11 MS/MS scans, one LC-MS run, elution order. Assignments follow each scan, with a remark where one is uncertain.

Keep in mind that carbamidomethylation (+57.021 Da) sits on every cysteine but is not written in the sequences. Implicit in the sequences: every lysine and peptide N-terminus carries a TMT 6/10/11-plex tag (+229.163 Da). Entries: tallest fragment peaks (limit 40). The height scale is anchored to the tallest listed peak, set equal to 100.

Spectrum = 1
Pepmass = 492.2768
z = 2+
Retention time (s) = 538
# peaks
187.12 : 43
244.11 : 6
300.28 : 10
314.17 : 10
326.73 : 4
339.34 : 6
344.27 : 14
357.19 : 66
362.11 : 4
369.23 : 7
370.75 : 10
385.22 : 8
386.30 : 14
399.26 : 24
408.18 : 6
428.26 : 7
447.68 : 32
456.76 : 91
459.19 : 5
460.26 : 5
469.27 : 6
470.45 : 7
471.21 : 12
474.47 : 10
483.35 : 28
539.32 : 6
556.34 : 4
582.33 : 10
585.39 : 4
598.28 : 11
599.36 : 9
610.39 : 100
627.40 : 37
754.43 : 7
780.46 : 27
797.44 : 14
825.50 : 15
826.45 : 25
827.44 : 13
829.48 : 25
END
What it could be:
1. EPAAGPGR | 85%
2. other | 15%
Assignments: 369.23 (y4-NH3), 386.30 (y4), 428.26 (a2), 483.35 (prec-H2O++), 598.28 (b4)

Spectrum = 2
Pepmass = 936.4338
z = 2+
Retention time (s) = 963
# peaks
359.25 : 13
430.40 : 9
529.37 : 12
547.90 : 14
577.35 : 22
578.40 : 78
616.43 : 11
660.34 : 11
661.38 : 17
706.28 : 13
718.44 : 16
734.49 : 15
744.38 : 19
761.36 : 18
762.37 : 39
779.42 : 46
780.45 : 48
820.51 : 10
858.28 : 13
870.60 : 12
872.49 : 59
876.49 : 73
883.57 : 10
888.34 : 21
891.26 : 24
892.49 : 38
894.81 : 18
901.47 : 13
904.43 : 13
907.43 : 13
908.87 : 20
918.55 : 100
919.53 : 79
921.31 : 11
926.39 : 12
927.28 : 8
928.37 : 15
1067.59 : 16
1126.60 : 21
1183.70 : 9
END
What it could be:
1. AECSQCSNNESK | 90%
Assignments: 359.25 (y1-NH3), 430.40 (b2), 706.28 (y4), 820.51 (y5), 907.43 (y6), 1067.59 (y7)

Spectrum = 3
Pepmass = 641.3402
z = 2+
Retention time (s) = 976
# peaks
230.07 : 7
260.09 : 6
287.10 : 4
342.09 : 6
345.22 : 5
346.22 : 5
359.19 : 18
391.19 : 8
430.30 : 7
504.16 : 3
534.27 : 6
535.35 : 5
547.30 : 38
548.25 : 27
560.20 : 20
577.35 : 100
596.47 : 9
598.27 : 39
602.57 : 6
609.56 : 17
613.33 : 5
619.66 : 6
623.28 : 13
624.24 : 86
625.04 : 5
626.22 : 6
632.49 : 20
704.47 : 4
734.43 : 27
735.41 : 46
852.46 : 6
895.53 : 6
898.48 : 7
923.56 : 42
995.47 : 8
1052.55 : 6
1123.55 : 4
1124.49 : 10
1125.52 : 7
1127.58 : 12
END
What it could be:
1. GPPANGAEPSR | 85%
2. other | 15%
Assignments: 287.10 (b1), 342.09 (y3-NH3), 359.19 (y3), 534.27 (b4-H2O), 632.49 (prec-H2O++), 895.53 (a8), 898.48 (y9), 923.56 (b8), 995.47 (y10)

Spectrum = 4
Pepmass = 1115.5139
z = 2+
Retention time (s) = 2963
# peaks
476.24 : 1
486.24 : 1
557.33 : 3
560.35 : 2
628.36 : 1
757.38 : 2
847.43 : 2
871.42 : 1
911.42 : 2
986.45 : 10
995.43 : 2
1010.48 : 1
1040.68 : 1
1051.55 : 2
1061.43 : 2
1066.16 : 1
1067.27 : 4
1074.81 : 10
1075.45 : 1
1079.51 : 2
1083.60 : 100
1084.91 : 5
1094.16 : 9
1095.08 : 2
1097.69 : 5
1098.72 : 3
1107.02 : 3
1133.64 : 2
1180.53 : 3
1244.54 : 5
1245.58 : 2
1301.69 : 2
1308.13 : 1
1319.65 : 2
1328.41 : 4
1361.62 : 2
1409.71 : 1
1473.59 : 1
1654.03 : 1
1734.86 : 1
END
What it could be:
1. AANAAENDFSVSQAEM(ox)SSR | 99%
Assignments: 486.24 (b3), 557.33 (b4), 628.36 (b5), 757.38 (b6), 871.42 (b7), 911.42 (y8), 986.45 (b8), 1079.51 (y10-H2O), 1097.69 (y10), 1098.72 (y10 iso1), 1244.54 (y11), 1245.58 (y11 iso1), 1301.69 (b11-H2O), 1319.65 (b11), 1734.86 (b15)

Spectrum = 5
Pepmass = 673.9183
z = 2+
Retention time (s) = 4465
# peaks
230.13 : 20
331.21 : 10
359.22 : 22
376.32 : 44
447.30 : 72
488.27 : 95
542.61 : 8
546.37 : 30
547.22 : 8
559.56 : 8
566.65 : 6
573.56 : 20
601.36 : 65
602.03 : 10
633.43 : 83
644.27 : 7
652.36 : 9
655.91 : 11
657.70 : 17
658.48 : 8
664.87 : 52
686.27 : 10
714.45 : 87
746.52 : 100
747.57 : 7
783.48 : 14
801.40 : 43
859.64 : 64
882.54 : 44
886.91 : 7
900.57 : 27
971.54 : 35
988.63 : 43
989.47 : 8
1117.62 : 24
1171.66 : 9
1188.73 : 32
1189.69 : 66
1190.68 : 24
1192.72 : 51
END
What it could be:
1. EEILSVAK | 99%
Assignments: 331.21 (a1), 359.22 (b1), 376.32 (y1), 447.30 (y2), 488.27 (b2), 546.37 (y3), 547.22 (y3 iso1), 601.36 (b3), 633.43 (y4), 664.87 (prec-H2O++), 714.45 (b4), 746.52 (y5), 747.57 (y5 iso1), 783.48 (b5-H2O), 801.40 (b5), 859.64 (y6), 882.54 (b6-H2O), 900.57 (b6), 971.54 (b7), 988.63 (y7), 989.47 (y7 iso1)

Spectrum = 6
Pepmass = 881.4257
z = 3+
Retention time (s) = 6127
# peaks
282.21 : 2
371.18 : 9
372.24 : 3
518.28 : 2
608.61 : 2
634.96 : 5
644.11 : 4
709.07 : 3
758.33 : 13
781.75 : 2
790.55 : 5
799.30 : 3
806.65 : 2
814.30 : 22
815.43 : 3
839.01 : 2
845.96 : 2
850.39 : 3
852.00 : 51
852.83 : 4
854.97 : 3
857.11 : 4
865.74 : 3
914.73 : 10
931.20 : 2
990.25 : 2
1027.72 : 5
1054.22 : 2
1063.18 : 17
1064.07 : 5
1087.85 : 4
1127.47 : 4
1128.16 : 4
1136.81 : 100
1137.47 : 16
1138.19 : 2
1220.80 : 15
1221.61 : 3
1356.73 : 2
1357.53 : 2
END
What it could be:
1. TDKSS(ph)ASAPDVDDPEAFPALA | 35%
2. TDKSSAS(ph)APDVDDPEAFPALA | 30%
3. TDKS(ph)SASAPDVDDPEAFPALA | 30%
4. T(ph)DKSSASAPDVDDPEAFPALA | 5%
Assignments (best match): 371.18 (y4), 518.28 (y5), 790.55 (b11-H2O++), 799.30 (b11++), 852.00 (b20+++), 857.11 (b12++), 865.74 (b13-H3PO4++), 914.73 (b13++), 1027.72 (b15++), 1063.18 (b16++), 1087.85 (b17-H3PO4++), 1136.81 (b17++), 1220.80 (b19++), 1356.73 (y13)

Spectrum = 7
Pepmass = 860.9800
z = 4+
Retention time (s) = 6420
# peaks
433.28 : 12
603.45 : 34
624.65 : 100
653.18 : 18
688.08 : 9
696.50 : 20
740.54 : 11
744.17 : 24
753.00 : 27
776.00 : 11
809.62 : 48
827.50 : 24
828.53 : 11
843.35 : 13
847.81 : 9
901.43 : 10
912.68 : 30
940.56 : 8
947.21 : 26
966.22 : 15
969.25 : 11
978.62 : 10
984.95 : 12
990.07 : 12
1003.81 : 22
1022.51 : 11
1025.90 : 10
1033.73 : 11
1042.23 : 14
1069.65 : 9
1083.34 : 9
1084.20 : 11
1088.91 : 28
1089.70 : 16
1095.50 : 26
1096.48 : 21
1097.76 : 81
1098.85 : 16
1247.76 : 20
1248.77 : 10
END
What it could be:
1. NNKNEFVSLINCSSQPPLISHGIGK | 99%
Assignments: 433.28 (y2), 603.45 (y4), 624.65 (y10++), 653.18 (b7++), 696.50 (b8++), 740.54 (y5), 753.00 (b9++), 809.62 (b10++), 827.50 (y6), 828.53 (y6 iso1), 912.68 (y15++), 940.56 (y7), 969.25 (y16++), 990.07 (b13++), 1003.81 (b23+++), 1025.90 (y17++), 1033.73 (b14++), 1097.76 (b15++), 1247.76 (y10), 1248.77 (y10 iso1)

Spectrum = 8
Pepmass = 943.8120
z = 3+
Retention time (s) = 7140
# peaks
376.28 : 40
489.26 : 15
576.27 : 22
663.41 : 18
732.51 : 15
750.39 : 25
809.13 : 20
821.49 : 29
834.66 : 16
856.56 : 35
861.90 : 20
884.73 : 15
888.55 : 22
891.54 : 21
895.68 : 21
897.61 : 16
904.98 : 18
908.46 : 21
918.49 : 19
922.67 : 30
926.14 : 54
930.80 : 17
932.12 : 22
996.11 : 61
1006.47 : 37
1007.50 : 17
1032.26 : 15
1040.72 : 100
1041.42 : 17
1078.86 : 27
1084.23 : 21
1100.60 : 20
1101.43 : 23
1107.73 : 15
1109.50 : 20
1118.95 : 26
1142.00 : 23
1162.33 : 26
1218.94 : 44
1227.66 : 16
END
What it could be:
1. AFSENLDPEDSCLTSLASSSLK | 90%
Assignments: 376.28 (y1), 489.26 (y2), 576.27 (y3), 663.41 (y4), 732.51 (y5-H2O), 750.39 (y5 or a5), 821.49 (y6), 891.54 (b6), 904.98 (b14++), 996.11 (b16-H2O++), 1006.47 (b7), 1007.50 (b7 iso1), 1040.72 (b17++), 1084.23 (b18++), 1227.66 (b21++)

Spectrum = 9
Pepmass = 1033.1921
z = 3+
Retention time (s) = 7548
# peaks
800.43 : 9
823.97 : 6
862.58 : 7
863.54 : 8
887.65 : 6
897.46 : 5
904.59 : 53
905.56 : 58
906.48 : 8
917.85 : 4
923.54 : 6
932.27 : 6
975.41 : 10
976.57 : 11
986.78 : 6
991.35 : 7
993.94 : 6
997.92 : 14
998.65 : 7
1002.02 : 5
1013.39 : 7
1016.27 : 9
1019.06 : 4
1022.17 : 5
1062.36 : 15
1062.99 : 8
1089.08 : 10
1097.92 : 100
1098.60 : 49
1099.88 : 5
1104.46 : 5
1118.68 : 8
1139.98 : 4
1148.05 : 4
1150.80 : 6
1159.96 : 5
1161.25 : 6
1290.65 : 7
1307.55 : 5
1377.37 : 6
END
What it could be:
1. HVPEAVPEAFPELYWQAPPSYLGDR | 90%
Assignments: 862.58 (b6), 904.59 (y8), 975.41 (y9), 997.92 (b15++), 1062.36 (b16++), 1097.92 (b17++), 1118.68 (y19++)

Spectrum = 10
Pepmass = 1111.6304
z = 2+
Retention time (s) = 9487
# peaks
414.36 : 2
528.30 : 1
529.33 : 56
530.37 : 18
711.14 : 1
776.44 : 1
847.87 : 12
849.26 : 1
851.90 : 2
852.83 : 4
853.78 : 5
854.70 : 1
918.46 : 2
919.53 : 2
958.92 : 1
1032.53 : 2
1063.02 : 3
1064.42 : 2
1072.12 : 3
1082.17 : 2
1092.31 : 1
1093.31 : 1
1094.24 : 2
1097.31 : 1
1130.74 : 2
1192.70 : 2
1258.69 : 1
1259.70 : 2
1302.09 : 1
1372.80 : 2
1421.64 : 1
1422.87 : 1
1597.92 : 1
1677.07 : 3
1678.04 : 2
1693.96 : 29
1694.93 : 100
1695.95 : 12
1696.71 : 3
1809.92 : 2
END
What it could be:
1. ALDPPQLQVISNAMNLLR | 90%
Assignments: 414.36 (b2), 529.33 (b3), 530.37 (b3 iso1), 847.87 (y15++), 918.46 (y8), 1677.07 (y15-NH3), 1678.04 (y15-NH3 iso1), 1693.96 (y15)

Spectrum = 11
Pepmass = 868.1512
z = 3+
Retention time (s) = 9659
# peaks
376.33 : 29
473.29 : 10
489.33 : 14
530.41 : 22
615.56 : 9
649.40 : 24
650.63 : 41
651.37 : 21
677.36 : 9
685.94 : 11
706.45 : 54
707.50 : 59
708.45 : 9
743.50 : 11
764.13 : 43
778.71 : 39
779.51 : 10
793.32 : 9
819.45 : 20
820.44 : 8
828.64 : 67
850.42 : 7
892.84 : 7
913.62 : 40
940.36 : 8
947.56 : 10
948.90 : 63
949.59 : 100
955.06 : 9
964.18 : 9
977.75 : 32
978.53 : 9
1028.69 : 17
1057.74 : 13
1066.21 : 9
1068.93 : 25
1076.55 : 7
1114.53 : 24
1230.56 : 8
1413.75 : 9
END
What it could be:
1. APYSGPQDLAALLEQIGCLK | 99%
Assignments: 376.33 (y1), 489.33 (y2), 615.56 (b10++), 649.40 (y3), 650.63 (b11++), 677.36 (a5), 706.45 (y4), 707.50 (b12++), 764.13 (b13++), 819.45 (y5), 820.44 (y5 iso1), 828.64 (b14++), 947.56 (y6), 948.90 (b16++), 949.59 (y15++), 977.75 (b17++), 1057.74 (b18++), 1076.55 (y7), 1114.53 (b19++), 1413.75 (b12)

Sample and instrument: Sampled organism(s): Homo sapiens. Recorded for this sample: fraction: 5. Proteins were proteolysed with trypsin. These are CID spectra acquired on Orbitrap Fusion Lumos. Fragment masses are of low resolution, good to about 0.5 m/z.